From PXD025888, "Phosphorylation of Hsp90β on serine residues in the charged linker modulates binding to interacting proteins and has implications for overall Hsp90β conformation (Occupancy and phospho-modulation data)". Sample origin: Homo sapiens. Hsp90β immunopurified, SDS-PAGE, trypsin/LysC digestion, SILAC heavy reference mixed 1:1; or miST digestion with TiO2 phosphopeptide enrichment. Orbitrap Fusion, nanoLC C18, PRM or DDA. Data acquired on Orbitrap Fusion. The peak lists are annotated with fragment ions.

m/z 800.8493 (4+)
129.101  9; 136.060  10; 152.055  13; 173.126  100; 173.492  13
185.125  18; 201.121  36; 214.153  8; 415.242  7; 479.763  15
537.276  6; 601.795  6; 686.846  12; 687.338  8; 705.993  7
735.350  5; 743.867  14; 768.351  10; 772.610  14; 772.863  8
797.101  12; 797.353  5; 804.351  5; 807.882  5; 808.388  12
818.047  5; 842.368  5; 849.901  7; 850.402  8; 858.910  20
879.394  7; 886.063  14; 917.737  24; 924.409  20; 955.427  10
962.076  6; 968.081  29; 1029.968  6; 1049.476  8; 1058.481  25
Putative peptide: unidentified
Neutral mass: 3199.368 Da